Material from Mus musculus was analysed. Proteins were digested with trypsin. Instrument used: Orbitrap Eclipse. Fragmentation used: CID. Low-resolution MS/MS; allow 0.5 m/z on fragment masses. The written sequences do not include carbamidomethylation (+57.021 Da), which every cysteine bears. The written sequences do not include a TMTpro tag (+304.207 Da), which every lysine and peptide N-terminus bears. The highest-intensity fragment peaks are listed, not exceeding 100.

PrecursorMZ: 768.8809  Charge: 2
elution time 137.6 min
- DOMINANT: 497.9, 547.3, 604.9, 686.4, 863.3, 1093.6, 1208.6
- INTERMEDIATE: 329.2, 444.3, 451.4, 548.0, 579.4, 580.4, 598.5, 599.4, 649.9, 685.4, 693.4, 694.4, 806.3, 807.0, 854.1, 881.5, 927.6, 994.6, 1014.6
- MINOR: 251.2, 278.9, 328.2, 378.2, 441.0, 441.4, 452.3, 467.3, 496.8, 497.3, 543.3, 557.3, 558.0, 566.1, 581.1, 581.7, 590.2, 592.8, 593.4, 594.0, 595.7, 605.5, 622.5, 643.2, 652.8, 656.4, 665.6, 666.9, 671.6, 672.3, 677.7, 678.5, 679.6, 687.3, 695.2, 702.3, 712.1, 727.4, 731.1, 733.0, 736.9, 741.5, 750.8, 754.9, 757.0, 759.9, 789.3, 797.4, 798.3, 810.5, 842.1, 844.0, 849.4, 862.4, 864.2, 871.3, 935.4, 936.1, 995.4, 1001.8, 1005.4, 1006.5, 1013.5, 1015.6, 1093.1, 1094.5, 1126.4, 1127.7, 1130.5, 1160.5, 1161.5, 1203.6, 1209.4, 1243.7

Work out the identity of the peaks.
329.2 (y2); 444.3 (y3); 543.3 (y4); 656.4 (y5); 810.5 (b4); 881.5 (b5); 994.6 (b6); 1093.6 (b7); 1094.5 (b7 iso1); 1208.6 (b8)

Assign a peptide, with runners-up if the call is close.
NFDEALVDYF
Certainty: 98%
Not ruled out: none